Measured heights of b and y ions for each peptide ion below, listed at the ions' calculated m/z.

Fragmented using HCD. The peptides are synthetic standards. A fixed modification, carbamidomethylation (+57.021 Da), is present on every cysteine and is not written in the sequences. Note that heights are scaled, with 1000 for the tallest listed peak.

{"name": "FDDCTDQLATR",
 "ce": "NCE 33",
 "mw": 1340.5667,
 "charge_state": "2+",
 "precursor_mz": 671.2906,
 "mz": [175.119, 263.103, 276.167, 347.204, 378.130, 460.288, 482.729, 538.160, 588.346, 703.373, 754.235, 804.421, 882.293, 964.452, 995.378, 1079.479, 1194.505],
 "rel_int": [305, 642, 410, 764, 507, 472, 47, 44, 732, 791, 14, 1000, 21, 630, 14, 789, 450],
 "ann": ["y1", "b2", "y2", "y3", "b3", "y4", "y8^2+", "b4", "y5", "y6", "b6", "y7", "b7", "y8", "b8", "y9", "y10"]}

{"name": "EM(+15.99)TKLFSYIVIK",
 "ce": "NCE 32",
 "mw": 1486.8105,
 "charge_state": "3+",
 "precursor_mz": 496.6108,
 "mz": [147.113, 236.678, 260.197, 277.085, 318.210, 359.265, 361.726, 378.133, 435.260, 472.349, 506.228, 508.742, 555.850, 565.284, 606.374, 619.312, 635.413, 679.891, 722.445, 766.380, 869.513, 982.597, 1016.476, 1129.560],
 "rel_int": [749, 91, 973, 79, 66, 941, 19, 22, 72, 1000, 23, 14, 83, 31, 73, 81, 567, 66, 971, 22, 294, 195, 57, 24],
 "ann": ["y1", "y4^2+", "y2", "b2", "y5^2+", "y3", "y6^2+", "b3", "y7^2+", "y4", "b4", "b8^2+", "y9^2+", "b9^2+", "y10^2+", "b5", "y5", "y11^2+", "y6", "b6", "y7", "y8", "b8", "b9"]}

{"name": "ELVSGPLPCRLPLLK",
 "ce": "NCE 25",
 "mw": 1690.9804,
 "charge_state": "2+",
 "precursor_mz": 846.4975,
 "mz": [147.113, 243.134, 260.197, 470.334, 603.873, 611.834, 632.384, 675.900, 696.393, 716.903, 725.434, 773.445, 781.976, 996.602, 1206.739, 1222.661, 1263.761, 1350.793, 1432.798, 1545.882],
 "rel_int": [606, 353, 667, 654, 219, 239, 458, 736, 262, 281, 609, 236, 275, 1000, 458, 474, 212, 444, 191, 370],
 "ann": ["y1", "b2", "y2", "y4", "y10^2+", "b11^2+", "y11^2+", "y12^2+", "b7", "b13^2+", "y13^2+", "b14^2+", "y14^2+", "y8", "y10", "b11", "y11", "y12", "b13", "b14"]}

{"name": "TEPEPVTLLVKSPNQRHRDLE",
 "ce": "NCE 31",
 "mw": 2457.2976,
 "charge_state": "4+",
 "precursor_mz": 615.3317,
 "mz": [148.060, 231.098, 328.150, 460.576, 493.599, 531.294, 534.271, 568.988, 582.797, 602.671, 626.313, 635.694, 668.045, 690.361, 711.059, 739.895, 743.410, 796.437, 852.979, 895.494, 903.503, 953.037, 1001.563, 1066.085],
 "rel_int": [4, 288, 4, 12, 11, 24, 4, 13, 33, 91, 128, 25, 1000, 171, 40, 241, 190, 198, 97, 16, 239, 51, 478, 22],
 "ann": ["y1", "b2", "b3", "y11^3+", "y12^3+", "y13^3+", "y8^2+", "y14^3+", "y9^2+", "y15^3+", "y10^2+", "y16^3+", "y17^3+", "y11^2+", "y18^3+", "y12^2+", "y19^3+", "y13^2+", "y14^2+", "b16^2+", "y15^2+", "y16^2+", "y17^2+", "y18^2+"]}

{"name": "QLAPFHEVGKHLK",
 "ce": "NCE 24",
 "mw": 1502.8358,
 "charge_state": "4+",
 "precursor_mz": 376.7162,
 "mz": [147.113, 199.132, 242.150, 260.197, 291.690, 316.519, 341.224, 365.542, 397.256, 397.893, 405.745, 421.572, 453.251, 474.275, 525.351, 547.809, 582.372, 596.335, 631.854, 681.441, 810.483, 947.542, 1094.611],
 "rel_int": [118, 102, 12, 81, 19, 34, 90, 55, 74, 1000, 43, 192, 71, 280, 11, 284, 107, 291, 53, 43, 54, 14, 7],
 "ann": ["y1", "y3^2+", "b2", "y2", "y5^2+", "y8^3+", "y6^2+", "y9^3+", "y3", "y10^3+", "y7^2+", "y11^3+", "b12^3+", "y8^2+", "y4", "y9^2+", "y5", "y10^2+", "y11^2+", "y6", "y7", "y8", "y9"]}

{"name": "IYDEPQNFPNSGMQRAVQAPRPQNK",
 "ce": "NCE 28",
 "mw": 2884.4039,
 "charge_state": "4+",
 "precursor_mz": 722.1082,
 "mz": [131.081, 147.113, 277.155, 370.212, 370.214, 392.182, 521.224, 556.630, 618.277, 626.995, 676.018, 696.895, 714.032, 739.421, 756.719, 789.070, 790.926, 800.722, 810.458, 832.084, 834.442, 860.378, 870.426, 891.463, 924.781, 939.989, 1007.447, 1013.524, 1070.545, 1134.574, 1183.101],
 "rel_int": [9, 12, 136, 8, 8, 164, 104, 8, 8, 268, 111, 10, 53, 12, 48, 1000, 26, 13, 9, 20, 26, 17, 71, 42, 21, 345, 11, 76, 94, 20, 15],
 "ann": ["y2^2+", "y1", "b2", "y10^3+", "y6^2+", "b3", "b4", "y15^3+", "b5", "y17^3+", "y18^3+", "y12^2+", "y19^3+", "y6", "y20^3+", "y21^3+", "y14^2+", "b21^3+", "y7", "y22^3+", "y15^2+", "b7", "y23^3+", "y16^2+", "y24^3+", "y17^2+", "b8", "y18^2+", "y19^2+", "y20^2+", "y21^2+"]}

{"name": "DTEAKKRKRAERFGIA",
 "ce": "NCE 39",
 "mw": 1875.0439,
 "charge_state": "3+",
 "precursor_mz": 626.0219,
 "mz": [217.082, 346.124, 524.307, 557.328, 563.330, 666.405, 692.373, 730.452, 763.410, 765.971, 829.453, 830.492],
 "rel_int": [1000, 296, 440, 187, 385, 286, 214, 361, 855, 570, 799, 323],
 "ann": ["b2", "b3", "y9^2+", "b9^2+", "y5", "y11^2+", "y6", "y12^2+", "y7", "y13^2+", "b7", "y14^2+"]}